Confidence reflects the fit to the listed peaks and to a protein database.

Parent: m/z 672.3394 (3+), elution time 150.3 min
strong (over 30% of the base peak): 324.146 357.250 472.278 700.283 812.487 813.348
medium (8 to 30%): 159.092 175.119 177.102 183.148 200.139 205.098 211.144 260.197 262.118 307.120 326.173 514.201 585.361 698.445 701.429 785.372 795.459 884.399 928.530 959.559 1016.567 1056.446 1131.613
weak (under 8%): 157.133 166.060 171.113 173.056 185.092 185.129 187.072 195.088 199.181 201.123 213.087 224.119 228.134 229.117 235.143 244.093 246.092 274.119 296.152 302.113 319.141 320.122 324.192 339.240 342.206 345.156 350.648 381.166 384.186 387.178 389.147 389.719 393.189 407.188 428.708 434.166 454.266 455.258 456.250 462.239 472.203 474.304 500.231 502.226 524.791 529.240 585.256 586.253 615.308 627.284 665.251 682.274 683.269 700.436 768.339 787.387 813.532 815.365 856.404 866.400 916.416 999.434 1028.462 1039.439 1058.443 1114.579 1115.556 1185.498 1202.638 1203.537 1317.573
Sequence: WHGFGDLADGFNLLDPIK
Certainty: almost certain
Elemental formula: C95H135N23O26; Protein: Arginine/lysine/ornithine decarboxylase (ldcC, Q1LJP9); Species: Cupriavidus metallidurans; Observed mass: 2013.996 Da; Order taken from the database: W1-H2, F4-G5, I17-K18
Matched peaks:
260.197 y2
357.250 y3
472.278 y4
585.361 y5
698.445 y6
812.487 y7
959.559 y8
1016.567 y9
1131.613 y10
1202.638 y11
324.146 b2
381.166 b3
585.256 b5
700.283 b6
350.648 b6 2+
407.188 b7 2+
884.399 b8
999.434 b9
1056.446 b10
1203.537 b11
1317.573 b12
339.240 y3-H2O
454.266 y4-H2O
455.258 y4-NH3
795.459 y7-NH3
1114.579 y10-NH3
682.274 b6-H2O
866.400 b8-H2O
1185.498 b11-H2O
296.152 a2
1028.462 a10
157.133 internal LA-CO
173.056 internal GD
177.102 internal GF-CO
183.148 internal PI-CO
185.092 internal DP-CO
185.129 internal LA
187.072 internal AD
195.088 internal HG
200.139 internal NL-CO
201.123 internal DL-CO
205.098 internal GF
211.144 internal PI
213.087 internal DP
228.134 internal NL
229.117 internal DL
244.093 internal ADG
262.118 internal FN
319.141 internal GFN
320.122 internal FGD
326.173 internal LDP
434.166 internal DGFN
159.092 imm W

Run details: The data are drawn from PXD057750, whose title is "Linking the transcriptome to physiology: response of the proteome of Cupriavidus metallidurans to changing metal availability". The sample originates from Cupriavidus metallidurans CH34. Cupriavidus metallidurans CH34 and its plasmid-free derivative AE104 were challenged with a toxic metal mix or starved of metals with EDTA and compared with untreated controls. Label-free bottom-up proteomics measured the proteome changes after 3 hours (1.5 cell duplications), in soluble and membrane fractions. Proteins were proteolysed with trypsin. The mass spectrometer used was Orbitrap Exploris 480, with HCD as the fragmentation method.